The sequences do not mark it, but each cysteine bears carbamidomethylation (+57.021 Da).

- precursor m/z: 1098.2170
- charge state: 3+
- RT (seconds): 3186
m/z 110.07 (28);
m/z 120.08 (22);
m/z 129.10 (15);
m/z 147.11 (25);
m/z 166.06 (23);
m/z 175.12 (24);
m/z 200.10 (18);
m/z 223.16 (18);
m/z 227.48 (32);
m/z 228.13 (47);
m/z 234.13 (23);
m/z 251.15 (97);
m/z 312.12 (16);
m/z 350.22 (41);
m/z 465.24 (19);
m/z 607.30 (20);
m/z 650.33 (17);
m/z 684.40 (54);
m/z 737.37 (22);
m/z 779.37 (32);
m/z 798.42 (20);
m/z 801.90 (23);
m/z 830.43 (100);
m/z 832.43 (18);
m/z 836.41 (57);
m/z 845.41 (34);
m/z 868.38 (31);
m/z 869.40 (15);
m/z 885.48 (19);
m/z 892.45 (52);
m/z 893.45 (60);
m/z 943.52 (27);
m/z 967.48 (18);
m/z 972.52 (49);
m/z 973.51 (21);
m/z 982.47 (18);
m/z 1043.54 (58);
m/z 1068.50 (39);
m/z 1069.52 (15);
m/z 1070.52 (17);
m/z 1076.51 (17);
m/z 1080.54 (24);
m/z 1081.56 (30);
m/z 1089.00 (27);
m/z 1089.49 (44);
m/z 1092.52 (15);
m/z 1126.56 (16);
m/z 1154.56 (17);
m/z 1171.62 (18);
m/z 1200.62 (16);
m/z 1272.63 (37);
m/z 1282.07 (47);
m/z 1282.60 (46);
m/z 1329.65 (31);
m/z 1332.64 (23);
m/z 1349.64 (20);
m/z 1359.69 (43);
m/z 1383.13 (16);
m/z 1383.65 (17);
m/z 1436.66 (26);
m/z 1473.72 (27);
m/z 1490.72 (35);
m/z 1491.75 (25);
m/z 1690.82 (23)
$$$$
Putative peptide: LHVDGQELPHSLFESIMSTQASSNPNNVLK, probability 99%
Share of listed intensity explained: 52% | Bonds covered: 19 of 29 | Source protein: Phosphoribosylformylglycinamidine synthase (PFAS, F1N4K1) | Residues: 268-297 | Species: Bos taurus | Observed mass: 3291.629 Da
Fragment annotation:
251.15: b2
893.45: b16-NH3++
1043.54: y10
836.41: b15-H2O++
684.40: y6
892.45: b8
972.52: y9
1359.69: y13
350.22: b3
1490.72: y14
845.41: b15++
779.37: b7
110.07: imm H
1473.72: y14-NH3
147.11: y1
1690.82: y16
801.90: b14++
120.08: imm F
737.37: b13++
607.30: b11++
885.48: y8
465.24: b4
967.48: b17++
1171.62: y11
200.10: int. QA
223.16: a2
1154.56: y11-NH3
650.33: b6
1126.56: b10
1092.52: precursor-NH3+++
129.10: y1-H2O

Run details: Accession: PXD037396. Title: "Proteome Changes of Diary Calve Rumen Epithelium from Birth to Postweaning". The sample comes from Bos taurus. Sample conditions: strain: Holstein; material: rumen epithelium. Proteins were cut into peptides with trypsin. Precursors were fragmented using HCD; instrument: Q Exactive HF.